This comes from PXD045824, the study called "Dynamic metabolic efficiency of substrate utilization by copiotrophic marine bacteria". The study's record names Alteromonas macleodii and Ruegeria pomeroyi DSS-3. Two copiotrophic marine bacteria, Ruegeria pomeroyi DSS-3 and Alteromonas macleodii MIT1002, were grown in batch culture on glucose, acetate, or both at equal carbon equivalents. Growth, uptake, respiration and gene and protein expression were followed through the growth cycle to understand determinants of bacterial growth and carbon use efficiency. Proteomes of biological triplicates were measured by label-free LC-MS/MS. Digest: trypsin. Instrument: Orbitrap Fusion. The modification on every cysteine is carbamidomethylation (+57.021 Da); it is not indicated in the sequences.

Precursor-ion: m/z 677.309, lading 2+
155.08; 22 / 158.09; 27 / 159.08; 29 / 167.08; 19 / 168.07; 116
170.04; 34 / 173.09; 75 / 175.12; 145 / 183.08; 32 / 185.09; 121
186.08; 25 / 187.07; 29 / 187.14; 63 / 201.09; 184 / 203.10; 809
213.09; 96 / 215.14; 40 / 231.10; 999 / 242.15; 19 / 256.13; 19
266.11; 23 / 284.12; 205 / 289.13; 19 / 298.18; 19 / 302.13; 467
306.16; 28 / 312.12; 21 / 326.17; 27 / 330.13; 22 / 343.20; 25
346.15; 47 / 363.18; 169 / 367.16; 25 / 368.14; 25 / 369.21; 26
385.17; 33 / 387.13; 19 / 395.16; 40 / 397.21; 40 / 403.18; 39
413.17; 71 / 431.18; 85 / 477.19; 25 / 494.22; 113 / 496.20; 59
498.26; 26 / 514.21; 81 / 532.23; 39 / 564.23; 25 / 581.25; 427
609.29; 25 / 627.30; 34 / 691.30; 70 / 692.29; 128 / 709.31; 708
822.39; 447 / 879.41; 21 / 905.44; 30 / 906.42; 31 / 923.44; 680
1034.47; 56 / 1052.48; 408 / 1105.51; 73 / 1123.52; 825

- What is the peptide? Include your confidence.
  1. TEAETIQSMGMR, probability 99%

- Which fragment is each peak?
  158.09 (y1-NH3); 173.09 (int(EA-CO)); 175.12 (y1); 183.08 (int(EA-H2O)); 187.14 (int(TI-CO)); 201.09 (int(EA)); 203.10 (a2); 213.09 (b2-H2O); 215.14 (int(TI)); 231.10 (b2); 242.15 (int(IQ)); 284.12 (b3-H2O); 289.13 (y2-NH3); 302.13 (b3); 306.16 (y2); 343.20 (int(TIQ)); 346.15 (y3-NH3); 363.18 (y3); 403.18 (a4); 413.17 (b4-H2O); 431.18 (b4); 477.19 (y4-NH3); 494.22 (y4); 514.21 (b5-H2O); 532.23 (b5); 564.23 (y5-NH3); 581.25 (y5); 627.30 (b6-H2O); 691.30 (y6-H2O); 692.29 (y6-NH3); 709.31 (y6); 822.39 (y7); 905.44 (y8-H2O); 906.42 (y8-NH3); 923.44 (y8); 1034.47 (y9-H2O); 1052.48 (y9); 1105.51 (y10-H2O); 1123.52 (y10)

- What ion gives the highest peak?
  m/z 231.10, ion b2, the first 2 residues (TE), charge 1+.